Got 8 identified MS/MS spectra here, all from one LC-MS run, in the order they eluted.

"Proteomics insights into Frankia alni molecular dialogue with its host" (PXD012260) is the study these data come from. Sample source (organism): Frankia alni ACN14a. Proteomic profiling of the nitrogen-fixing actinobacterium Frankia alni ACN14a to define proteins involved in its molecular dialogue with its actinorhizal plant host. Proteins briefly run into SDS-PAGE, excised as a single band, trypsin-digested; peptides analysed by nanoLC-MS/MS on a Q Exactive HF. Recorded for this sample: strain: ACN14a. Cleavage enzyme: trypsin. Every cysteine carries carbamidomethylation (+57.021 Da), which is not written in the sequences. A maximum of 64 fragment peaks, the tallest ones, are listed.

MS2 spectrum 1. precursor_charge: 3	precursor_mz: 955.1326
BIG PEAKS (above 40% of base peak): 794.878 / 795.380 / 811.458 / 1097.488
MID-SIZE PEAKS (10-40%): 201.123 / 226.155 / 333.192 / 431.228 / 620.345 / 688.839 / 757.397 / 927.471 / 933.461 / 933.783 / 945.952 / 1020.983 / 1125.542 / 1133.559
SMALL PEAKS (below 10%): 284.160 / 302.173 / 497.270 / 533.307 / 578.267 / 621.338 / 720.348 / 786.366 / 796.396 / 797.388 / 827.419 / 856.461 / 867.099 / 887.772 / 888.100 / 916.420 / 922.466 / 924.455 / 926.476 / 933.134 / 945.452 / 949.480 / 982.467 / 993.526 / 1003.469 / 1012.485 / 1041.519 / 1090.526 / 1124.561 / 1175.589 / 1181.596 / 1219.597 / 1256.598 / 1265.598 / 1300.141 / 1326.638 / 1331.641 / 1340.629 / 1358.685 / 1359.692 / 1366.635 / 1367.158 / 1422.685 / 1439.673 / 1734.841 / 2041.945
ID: TVTFM[Oxidation]PKPLFEDNGSGMHVHSSLWK with an M+2 precursor
Match confidence: near certain, 99%
Competing matches: none in contention
Intensity explained: 32%
What each peak is: 201.123 = b2, 284.160 = b3-H2O, 302.173 = b3, 333.192 = y2, 431.228 = b4-H2O, 497.270 = y8²⁺, 533.307 = y4, 578.267 = b5-H2O, 620.345 = y5, 720.348 = y13²⁺, 757.397 = y6, 797.388 = b14²⁺, 856.461 = y7, 933.134 = precursor-CH4SO³⁺, 933.461 = precursor-CH4SO³⁺ iso1, 993.526 = y8, 1003.469 = b18²⁺, 1012.485 = y18-NH3²⁺, 1020.983 = y18²⁺, 1124.561 = y9, 1133.559 = y20²⁺, 1181.596 = y10, 1256.598 = b23-NH3²⁺, 1422.685 = b12, 1439.673 = y13

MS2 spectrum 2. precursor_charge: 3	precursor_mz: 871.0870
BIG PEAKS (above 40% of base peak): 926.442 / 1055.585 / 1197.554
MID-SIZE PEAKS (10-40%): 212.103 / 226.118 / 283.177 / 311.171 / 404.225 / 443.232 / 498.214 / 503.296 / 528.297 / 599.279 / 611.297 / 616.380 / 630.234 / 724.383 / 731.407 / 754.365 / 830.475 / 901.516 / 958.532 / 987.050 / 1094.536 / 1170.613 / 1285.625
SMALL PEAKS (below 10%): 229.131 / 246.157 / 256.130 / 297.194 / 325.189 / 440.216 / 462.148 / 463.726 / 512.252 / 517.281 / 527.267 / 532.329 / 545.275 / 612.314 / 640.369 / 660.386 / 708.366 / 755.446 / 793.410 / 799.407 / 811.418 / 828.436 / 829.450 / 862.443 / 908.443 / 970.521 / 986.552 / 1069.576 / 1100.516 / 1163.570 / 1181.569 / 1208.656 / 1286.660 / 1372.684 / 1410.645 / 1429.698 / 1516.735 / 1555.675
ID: M[Oxidation]AHAALISDPASGSDDPGAVDLVSAAR with an M+1 precursor
Match confidence: very likely, 90%
Competing matches: MAH[Oxidation]AALISDPASGSDDPGAVDLVSAAR with an M+1 precursor - long shot, 5%
Intensity explained: 62%
What each peak is for the first candidate: 226.118 = internal PGA, 229.131 = y2-NH3, 246.157 = y2, 256.130 = internal PAS, 325.189 = internal PGAV, 404.225 = y4, 440.216 = internal PGAVD, 463.726 = b9²⁺, 498.214 = b5, 503.296 = y5, 512.252 = b10²⁺, 528.297 = y11²⁺, 611.297 = b6, 616.380 = y6, 660.386 = b7-CH4SO, 724.383 = b7, 731.407 = y7, 793.410 = b8-H2O, 811.418 = b8, 830.475 = y8, 862.443 = b9-CH4SO, 901.516 = y9, 908.443 = b9-H2O, 926.442 = b9, 958.532 = y10, 1055.585 = y11, 1094.536 = b11, 1170.613 = y12, 1181.569 = b12, 1372.684 = y14, 1429.698 = y15, 1516.735 = y16, 1555.675 = b16

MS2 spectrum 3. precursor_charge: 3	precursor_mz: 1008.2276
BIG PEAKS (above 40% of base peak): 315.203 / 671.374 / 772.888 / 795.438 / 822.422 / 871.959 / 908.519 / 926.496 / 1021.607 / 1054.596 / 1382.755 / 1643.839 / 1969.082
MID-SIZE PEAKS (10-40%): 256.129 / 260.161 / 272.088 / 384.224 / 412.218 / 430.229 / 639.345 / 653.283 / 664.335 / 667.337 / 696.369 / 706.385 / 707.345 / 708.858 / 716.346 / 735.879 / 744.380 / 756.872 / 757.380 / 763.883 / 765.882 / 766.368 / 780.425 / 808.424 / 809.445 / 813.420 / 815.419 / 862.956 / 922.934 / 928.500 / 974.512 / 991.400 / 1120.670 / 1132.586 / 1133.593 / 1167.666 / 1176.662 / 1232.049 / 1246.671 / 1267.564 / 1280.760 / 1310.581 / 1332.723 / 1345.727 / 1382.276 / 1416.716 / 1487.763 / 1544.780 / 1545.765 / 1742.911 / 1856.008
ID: IGSTIPHPVQGEEAAGVVLLKPASPGTGVIAG
Match confidence: very likely, 90%
Competing matches: none in contention
Intensity explained: 49%
Specificity: one end was not made by the enzyme
What each peak is: 256.129 = internal PAS, 260.161 = y3, 384.224 = internal KPAS, 412.218 = internal PGTGV, 664.335 = b13-H2O²⁺, 671.374 = y8, 706.385 = b7, 708.858 = b14²⁺, 744.380 = b15²⁺, 763.883 = b16-H2O²⁺, 772.888 = b16²⁺, 813.420 = b17-H2O²⁺, 822.422 = b17²⁺, 862.956 = b18-H2O²⁺, 871.959 = b18²⁺, 926.496 = y11, 928.500 = b19²⁺, 1054.596 = y12, 1167.666 = y13, 1176.662 = b24²⁺, 1280.760 = y14, 1332.723 = b28²⁺, 1416.716 = b14, 1487.763 = b15, 1544.780 = b16, 1643.839 = b17, 1742.911 = b18, 1856.008 = b19, 1969.082 = b20

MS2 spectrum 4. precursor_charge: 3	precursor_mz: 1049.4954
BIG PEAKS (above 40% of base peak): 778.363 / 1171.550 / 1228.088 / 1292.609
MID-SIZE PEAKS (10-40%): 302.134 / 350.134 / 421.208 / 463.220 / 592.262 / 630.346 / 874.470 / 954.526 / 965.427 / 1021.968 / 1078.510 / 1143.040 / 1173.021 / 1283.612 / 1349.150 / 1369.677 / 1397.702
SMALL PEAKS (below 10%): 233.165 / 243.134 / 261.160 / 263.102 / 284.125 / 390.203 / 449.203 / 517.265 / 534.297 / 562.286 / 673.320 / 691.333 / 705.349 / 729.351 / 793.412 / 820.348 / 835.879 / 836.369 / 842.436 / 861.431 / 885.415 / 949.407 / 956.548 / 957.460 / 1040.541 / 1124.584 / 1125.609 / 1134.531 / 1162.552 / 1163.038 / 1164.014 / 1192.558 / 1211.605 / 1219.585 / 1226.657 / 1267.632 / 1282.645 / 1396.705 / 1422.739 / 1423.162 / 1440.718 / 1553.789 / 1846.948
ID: VSDFLELGELLCVDALHREESCGGHFR with an M+1 precursor
Match confidence: near certain, 99%
Competing matches: none in contention
Intensity explained: 70%
What each peak is: 233.165 = internal FL-CO, 243.134 = internal LE, 261.160 = internal FL, 263.102 = internal DF, 284.125 = b3-H2O, 302.134 = b3, 350.134 = internal SDF, 390.203 = internal FLE, 421.208 = a4, 449.203 = b4, 463.220 = internal SDFL, 534.297 = a5, 562.286 = b5, 673.320 = b6-H2O, 691.333 = b6, 778.363 = y13²⁺, 820.348 = y7, 835.879 = y14²⁺, 861.431 = b8, 885.415 = y15²⁺, 949.407 = y8, 965.427 = y16²⁺, 1021.968 = y17²⁺, 1078.510 = y18²⁺, 1134.531 = y19-NH3²⁺, 1143.040 = y19²⁺, 1162.552 = y20-H2O²⁺, 1163.038 = y20-NH3²⁺, 1171.550 = y20²⁺, 1219.585 = y21-NH3²⁺, 1228.088 = y21²⁺, 1283.612 = y22-H2O²⁺, 1292.609 = y22²⁺, 1349.150 = y23²⁺

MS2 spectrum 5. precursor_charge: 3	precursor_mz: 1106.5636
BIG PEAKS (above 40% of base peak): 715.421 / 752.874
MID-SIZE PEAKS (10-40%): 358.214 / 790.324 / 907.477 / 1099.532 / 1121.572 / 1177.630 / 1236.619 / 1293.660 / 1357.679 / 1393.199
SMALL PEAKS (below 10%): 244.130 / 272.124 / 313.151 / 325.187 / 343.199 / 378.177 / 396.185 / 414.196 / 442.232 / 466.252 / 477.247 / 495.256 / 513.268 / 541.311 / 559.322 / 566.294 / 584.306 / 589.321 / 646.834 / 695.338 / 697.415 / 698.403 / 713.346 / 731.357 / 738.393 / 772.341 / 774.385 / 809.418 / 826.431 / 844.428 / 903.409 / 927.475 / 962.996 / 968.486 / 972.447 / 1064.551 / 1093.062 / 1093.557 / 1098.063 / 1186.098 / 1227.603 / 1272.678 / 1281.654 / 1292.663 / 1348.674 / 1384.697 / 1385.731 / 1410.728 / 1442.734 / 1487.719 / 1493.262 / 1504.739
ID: AATSTVAELTEGGWQPVIPDDFVTDPSTVRR with an M+2 precursor
Match confidence: near certain, 99%
Competing matches: none in contention
Intensity explained: 80%
What each peak is: 244.130 = b3, 313.151 = b4-H2O, 325.187 = internal QPV, 358.214 = y6²⁺, 414.196 = b5-H2O, 466.252 = y8²⁺, 513.268 = b6-H2O, 541.311 = internal PSTVR, 584.306 = b7-H2O, 589.321 = y10²⁺, 646.834 = y11²⁺, 695.338 = y12-H2O²⁺, 697.415 = y6-H2O, 698.403 = y6-NH3, 713.346 = b8-H2O, 715.421 = y6, 731.357 = b8, 752.874 = y13²⁺, 809.418 = y14²⁺, 826.431 = b9-H2O, 907.477 = y16²⁺, 927.475 = b10-H2O, 962.996 = y17-NH3²⁺, 1064.551 = y18²⁺, 1093.062 = y19²⁺, 1093.557 = y19²⁺ iso1, 1121.572 = y20²⁺, 1177.630 = y10, 1186.098 = y21²⁺, 1227.603 = y22-H2O²⁺, 1236.619 = y22²⁺, 1292.663 = y11, 1293.660 = y11 iso1, 1348.674 = y24-H2O²⁺, 1357.679 = y24²⁺, 1384.697 = y25-NH3²⁺, 1393.199 = y25²⁺, 1442.734 = y26²⁺, 1487.719 = y13-NH3, 1493.262 = y27²⁺, 1504.739 = y13

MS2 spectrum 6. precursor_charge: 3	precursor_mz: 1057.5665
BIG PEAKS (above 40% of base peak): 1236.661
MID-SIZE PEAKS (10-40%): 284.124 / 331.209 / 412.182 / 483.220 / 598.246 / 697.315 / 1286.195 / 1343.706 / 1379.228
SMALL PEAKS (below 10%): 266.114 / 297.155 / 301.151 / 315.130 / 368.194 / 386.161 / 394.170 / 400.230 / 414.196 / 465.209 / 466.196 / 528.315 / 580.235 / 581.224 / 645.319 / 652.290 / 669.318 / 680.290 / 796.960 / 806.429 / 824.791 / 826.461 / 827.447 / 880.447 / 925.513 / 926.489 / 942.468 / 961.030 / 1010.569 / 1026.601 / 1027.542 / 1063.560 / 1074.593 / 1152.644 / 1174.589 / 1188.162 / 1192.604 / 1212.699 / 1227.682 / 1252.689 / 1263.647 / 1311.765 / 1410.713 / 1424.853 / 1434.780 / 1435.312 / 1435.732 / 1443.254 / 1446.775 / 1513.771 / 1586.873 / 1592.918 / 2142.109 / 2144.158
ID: DPAQADVPAGVQVAAADLARPESIPAVLDGVR with an M+2 precursor
Match confidence: very likely, 90%
Competing matches: none in contention
Intensity explained: 79%
What each peak is: 266.114 = b3-H2O, 284.124 = b3, 297.155 = internal PAQ, 315.130 = internal QAD, 331.209 = y3, 368.194 = internal PAQA, 394.170 = b4-H2O, 412.182 = b4, 414.196 = internal QADV, 465.209 = b5-H2O, 466.196 = b5-NH3, 483.220 = b5, 580.235 = b6-H2O, 581.224 = b6-NH3, 598.246 = b6, 669.318 = a7, 680.290 = b7-NH3, 697.315 = b7, 796.960 = y15²⁺, 925.513 = y18²⁺, 961.030 = y19²⁺, 1010.569 = y20²⁺, 1026.601 = y10, 1074.593 = y21²⁺, 1152.644 = y23²⁺, 1188.162 = y24²⁺, 1227.682 = y25-H2O²⁺, 1236.661 = y25²⁺, 1252.689 = y12, 1286.195 = y26²⁺, 1343.706 = y27²⁺, 1379.228 = y28²⁺, 1410.713 = b29-H2O²⁺, 1434.780 = y29-NH3²⁺, 1443.254 = y29²⁺, 1592.918 = y15

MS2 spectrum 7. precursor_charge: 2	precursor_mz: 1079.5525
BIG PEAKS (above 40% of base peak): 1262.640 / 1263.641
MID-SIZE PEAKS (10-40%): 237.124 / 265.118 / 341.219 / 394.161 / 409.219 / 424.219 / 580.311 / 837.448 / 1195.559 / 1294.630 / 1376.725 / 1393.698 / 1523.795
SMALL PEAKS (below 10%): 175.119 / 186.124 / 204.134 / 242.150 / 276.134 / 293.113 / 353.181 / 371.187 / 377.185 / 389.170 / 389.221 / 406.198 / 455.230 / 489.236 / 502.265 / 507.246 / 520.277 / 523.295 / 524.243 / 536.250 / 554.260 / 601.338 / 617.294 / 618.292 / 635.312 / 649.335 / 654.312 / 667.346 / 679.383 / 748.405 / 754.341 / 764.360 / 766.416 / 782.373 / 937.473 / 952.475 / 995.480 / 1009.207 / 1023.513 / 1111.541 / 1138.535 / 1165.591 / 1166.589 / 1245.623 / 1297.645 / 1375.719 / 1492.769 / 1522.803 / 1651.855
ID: TYELQFIPGLLQTEDYAR with an M+1 precursor
Match confidence: near certain, 99%
Competing matches: none in contention
Intensity explained: 58%
What each peak is: 175.119 = y1, 237.124 = a2, 265.118 = b2, 389.221 = internal LQF, 394.161 = b3, 406.198 = internal YEL, 409.219 = y3, 489.236 = b4-H2O, 507.246 = b4, 524.243 = y4, 617.294 = b5-H2O, 618.292 = b5-H2O iso1, 635.312 = b5, 754.341 = y6, 764.360 = b6-H2O, 782.373 = b6, 995.480 = y8, 1165.591 = y10, 1166.589 = y10 iso1, 1245.623 = y11-NH3, 1262.640 = y11, 1263.641 = y11 iso1, 1375.719 = y12, 1376.725 = y12 iso1, 1522.803 = y13, 1523.795 = y13 iso1

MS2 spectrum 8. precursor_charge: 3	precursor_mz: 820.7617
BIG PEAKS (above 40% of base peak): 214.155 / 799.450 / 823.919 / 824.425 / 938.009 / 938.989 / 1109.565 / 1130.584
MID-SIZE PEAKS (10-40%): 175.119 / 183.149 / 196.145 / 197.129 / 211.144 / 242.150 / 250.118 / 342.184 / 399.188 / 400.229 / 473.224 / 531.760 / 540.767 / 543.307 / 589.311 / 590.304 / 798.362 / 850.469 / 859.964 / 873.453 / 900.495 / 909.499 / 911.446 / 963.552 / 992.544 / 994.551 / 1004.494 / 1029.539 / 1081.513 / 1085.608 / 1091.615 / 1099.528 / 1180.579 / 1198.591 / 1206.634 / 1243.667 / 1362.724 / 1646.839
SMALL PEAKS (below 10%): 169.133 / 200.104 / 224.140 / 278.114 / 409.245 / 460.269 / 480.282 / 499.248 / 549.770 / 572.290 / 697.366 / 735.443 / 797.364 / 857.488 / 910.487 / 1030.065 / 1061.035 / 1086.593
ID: QIPLMMVPYWDVEAAAAEIRR with an M+1 precursor
Match confidence: near certain, 99%
Competing matches: none in contention
Intensity explained: 40%
What each peak is: 175.119 = y1, 214.155 = a2, 224.140 = b2-H2O, 242.150 = b2, 342.184 = internal PLM, 473.224 = internal PLMM, 543.307 = y10²⁺, 572.290 = internal PLMMV, 823.919 = y14²⁺, 824.425 = y14²⁺ iso1, 857.488 = y8, 873.453 = y15²⁺, 910.487 = b8, 1004.494 = y17²⁺, 1061.035 = y18²⁺, 1085.608 = y10, 1109.565 = y19²⁺, 1646.839 = y14